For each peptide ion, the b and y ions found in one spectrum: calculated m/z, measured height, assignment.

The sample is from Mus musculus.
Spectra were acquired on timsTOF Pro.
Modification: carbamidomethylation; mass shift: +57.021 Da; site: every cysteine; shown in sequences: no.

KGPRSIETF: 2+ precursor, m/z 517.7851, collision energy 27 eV
396.177	29	y(3)
509.261	23	y(4)
526.310	24	b(5)
596.293	19	y(5)
639.394	51	b(6)
752.394	20	y(6)
768.436	100	b(7)
849.446	32	y(7)
869.484	30	b(8)
906.468	77	y(8)

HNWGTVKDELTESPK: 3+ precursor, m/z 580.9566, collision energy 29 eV
331.198	46	y(3)
438.188	51	b(3)
460.240	41	y(4)
469.728	67	b(8)²⁺
495.210	45	b(4)
523.772	62	y(9)²⁺
534.249	37	b(9)²⁺
561.288	96	y(5)
573.306	71	y(10)²⁺
596.258	78	b(5)
623.830	65	y(11)²⁺
652.341	68	y(12)²⁺
674.372	8	y(6)
695.326	100	b(6)
705.836	63	b(12)²⁺
745.380	83	y(13)²⁺
749.352	47	b(13)²⁺
802.402	68	y(14)²⁺
803.415	45	y(7)
823.421	50	b(7)
918.441	31	y(8)
938.448	100	b(8)
1046.536	44	y(9)

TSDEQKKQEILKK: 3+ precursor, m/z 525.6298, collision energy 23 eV
304.114	41	b(3)
433.157	40	b(4)
443.790	30	y(7)²⁺
473.235	29	b(8)²⁺
501.376	44	y(4)
537.757	40	b(9)²⁺
561.215	49	b(5)
571.866	73	y(9)²⁺
630.419	34	y(5)
636.388	52	y(10)²⁺
650.841	21	b(11)²⁺
689.310	27	b(6)
693.901	100	y(11)²⁺
714.888	50	b(12)²⁺
737.417	90	y(12)²⁺
758.477	37	y(6)
817.405	28	b(7)
886.572	25	y(7)

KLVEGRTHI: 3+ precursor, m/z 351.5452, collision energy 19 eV
406.225	81	y(7)²⁺
461.267	80	b(8)²⁺
462.767	77	y(8)²⁺
527.319	67	b(5)
583.331	89	y(5)
683.420	12	b(6)
712.374	100	y(6)
811.442	49	y(7)

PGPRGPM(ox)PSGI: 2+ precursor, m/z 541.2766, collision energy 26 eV
373.208	50	y(4)
408.235	27	b(4)
465.257	14	b(5)
562.310	30	b(6)
617.296	29	y(6)
674.318	11	y(7)
709.345	100	b(7)
830.419	34	y(8)
893.430	10	b(9)
927.472	25	y(9)
950.451	11	b(10)
984.493	26	y(10)

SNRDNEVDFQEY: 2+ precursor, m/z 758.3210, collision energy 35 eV
311.124	41	y(2)
358.183	58	b(3)
439.182	40	y(3)
473.210	62	b(4)
586.251	37	y(4)
587.253	6	b(5)
701.278	29	y(5)
716.296	16	b(6)
815.364	100	b(7)
930.391	90	b(8)
1077.460	68	b(9)

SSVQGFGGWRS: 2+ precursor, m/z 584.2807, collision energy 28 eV
402.198	50	b(4)
459.220	48	b(5)
505.252	37	y(4)
562.273	50	y(5)
606.288	100	b(6)
709.342	48	y(6)
720.331	50	b(8)
766.363	42	y(7)
894.422	83	y(8)
906.410	30	b(9)
993.490	29	y(9)

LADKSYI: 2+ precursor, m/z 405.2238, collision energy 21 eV
295.165	44	y(2)
382.197	25	y(3)
510.292	43	y(4)
515.282	37	b(5)
625.319	96	y(5)
678.346	59	b(6)
696.356	100	y(6)

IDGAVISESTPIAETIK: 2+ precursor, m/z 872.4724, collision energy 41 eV
357.177	80	b(4)
361.245	71	y(3)
456.245	79	b(5)
569.329	100	b(6)
771.461	47	y(7)
785.404	29	b(8)
872.436	86	b(9)
872.509	46	y(8)
959.541	38	y(9)
1088.583	27	y(10)